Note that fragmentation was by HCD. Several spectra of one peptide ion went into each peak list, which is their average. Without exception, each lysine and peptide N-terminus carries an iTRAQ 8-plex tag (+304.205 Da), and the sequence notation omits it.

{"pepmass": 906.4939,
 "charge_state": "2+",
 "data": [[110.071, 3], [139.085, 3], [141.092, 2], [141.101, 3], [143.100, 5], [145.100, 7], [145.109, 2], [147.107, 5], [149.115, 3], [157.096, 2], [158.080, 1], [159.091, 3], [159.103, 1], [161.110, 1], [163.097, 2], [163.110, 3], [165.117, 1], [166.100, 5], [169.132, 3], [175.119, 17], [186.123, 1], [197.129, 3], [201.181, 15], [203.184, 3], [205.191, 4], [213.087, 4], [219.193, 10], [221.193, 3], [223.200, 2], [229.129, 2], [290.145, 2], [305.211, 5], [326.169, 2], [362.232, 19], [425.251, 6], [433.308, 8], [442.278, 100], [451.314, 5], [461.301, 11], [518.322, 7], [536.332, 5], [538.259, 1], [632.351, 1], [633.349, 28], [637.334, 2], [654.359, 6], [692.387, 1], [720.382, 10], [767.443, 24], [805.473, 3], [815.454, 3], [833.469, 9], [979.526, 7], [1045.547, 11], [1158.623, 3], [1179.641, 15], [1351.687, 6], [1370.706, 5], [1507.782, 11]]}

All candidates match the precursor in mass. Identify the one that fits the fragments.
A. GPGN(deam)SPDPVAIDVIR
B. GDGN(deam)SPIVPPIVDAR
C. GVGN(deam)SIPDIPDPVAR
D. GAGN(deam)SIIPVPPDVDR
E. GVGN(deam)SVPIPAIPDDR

Option C: GVGN(deam)SIPDIPDPVAR. Number of matched b and y ions: 2 for A, 4 for B, 16 for C, 3 for D and 9 for E.

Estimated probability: 0.99
What each peak is:
157.096	VG internal
169.132	PV-CO internal
175.119	y1
197.129	PV internal
213.087	PD internal
229.129	y2-NH3
305.211	tag ion
326.169	IPD internal
362.232	b1
425.251	y4-NH3
433.308	a2
442.278	y4
461.301	b2
518.322	b3
538.259	PDIPD internal
633.349	b4
637.334	y6-NH3
654.359	y6
692.387	a5
720.382	b5
767.443	y7
805.473	a6
815.454	b6-H2O
833.469	b6
979.526	y9
1045.547	b8
1158.623	b9
1179.641	y11
1351.687	y13
1370.706	b11